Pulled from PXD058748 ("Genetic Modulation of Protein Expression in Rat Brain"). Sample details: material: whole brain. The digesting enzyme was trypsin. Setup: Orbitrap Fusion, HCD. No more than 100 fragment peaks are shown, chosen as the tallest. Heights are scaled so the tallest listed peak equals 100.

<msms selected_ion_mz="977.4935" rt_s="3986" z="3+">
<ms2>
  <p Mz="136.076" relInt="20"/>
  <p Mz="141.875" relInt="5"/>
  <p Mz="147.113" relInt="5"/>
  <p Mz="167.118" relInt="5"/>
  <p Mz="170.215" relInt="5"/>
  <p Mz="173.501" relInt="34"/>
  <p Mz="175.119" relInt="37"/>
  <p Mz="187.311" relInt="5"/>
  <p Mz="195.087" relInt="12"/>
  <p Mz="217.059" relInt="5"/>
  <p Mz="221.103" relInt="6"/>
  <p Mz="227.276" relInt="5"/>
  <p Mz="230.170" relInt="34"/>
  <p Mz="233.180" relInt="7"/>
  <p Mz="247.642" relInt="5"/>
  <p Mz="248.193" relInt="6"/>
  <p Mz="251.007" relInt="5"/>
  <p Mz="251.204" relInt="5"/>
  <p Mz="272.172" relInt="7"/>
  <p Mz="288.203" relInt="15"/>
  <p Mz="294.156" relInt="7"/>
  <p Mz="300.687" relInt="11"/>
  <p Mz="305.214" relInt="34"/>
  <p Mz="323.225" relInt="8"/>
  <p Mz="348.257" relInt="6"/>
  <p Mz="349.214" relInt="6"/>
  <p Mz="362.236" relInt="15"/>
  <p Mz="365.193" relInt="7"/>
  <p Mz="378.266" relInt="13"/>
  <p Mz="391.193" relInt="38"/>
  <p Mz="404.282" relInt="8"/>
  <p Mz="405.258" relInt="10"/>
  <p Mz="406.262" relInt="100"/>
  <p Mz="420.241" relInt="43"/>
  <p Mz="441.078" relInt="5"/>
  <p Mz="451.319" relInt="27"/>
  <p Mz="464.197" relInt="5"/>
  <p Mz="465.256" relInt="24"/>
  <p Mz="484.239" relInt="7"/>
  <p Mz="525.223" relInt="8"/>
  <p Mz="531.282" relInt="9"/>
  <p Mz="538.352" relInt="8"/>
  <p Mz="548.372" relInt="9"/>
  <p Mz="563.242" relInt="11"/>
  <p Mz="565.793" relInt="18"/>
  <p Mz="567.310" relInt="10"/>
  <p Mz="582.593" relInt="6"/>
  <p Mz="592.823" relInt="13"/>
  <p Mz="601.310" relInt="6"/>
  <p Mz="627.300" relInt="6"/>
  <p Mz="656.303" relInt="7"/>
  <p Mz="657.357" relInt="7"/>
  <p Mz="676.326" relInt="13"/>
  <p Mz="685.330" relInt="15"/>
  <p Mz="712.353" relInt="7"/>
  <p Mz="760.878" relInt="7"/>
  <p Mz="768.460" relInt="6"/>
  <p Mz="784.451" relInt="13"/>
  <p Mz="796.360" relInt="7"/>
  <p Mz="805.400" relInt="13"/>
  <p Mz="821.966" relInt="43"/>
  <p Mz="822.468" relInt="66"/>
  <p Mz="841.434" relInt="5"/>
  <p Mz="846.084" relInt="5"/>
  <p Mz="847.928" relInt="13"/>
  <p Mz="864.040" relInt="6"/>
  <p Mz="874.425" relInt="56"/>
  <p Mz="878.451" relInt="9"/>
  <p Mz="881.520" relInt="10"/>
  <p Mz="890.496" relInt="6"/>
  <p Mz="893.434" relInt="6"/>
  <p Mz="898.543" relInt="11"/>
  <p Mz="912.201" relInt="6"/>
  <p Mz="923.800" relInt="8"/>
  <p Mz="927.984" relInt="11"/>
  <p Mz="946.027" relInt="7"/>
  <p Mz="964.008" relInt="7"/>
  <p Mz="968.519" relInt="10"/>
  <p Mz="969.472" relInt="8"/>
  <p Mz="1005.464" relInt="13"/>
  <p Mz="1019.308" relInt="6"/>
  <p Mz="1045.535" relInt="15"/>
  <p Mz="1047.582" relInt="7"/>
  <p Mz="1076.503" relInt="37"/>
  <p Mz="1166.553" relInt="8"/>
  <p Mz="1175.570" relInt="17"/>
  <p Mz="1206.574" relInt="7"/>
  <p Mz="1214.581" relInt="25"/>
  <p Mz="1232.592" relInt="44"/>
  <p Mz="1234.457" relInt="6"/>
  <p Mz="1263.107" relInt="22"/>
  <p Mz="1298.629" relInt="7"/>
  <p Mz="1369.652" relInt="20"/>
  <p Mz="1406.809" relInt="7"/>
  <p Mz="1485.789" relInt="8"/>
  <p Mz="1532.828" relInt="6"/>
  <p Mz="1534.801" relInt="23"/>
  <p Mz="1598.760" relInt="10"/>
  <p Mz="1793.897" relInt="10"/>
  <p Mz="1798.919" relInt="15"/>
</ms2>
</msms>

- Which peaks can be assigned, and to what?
  175.119 [y1]; 391.193 [y3]; 563.242 [y5]; 676.326 [y6]; 874.425 [y8]; 1005.464 [y9]; 1076.503 [y10]; 1175.570 [y11]; 1232.592 [y12]; 1369.652 [y13]; 685.330 [y13^2]; 1598.760 [y15]; 1214.581 [y23^2]; 1263.107 [y24^2]; 406.262 [b1]; 784.451 [b5]; 878.451 [b14^2]; 927.984 [b15^2]; 841.434 [b13-NH3^2]; 378.266 [a1]; 294.156 [internal HGV]; 365.193 [internal HGVA]; 484.239 [internal PTLGD]; 656.303 [internal PPPSYN]; 136.076 [imm(Y)]; 305.214 [tag ion]

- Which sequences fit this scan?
  [TMTpro]-TPPPSYNSALTQHGVAMPTLGDSER (prob. 99%)

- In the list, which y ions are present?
  y1, y3, y5, y6, y8, y9, y10, y11, y12, y13, y15, y23 and y24.

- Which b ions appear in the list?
  b1, b5, b14 and b15.

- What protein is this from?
  Similar to UV radiation resistance associated, isoform CRA_d (Uvrag, A6I6F4), residues 517 to 541.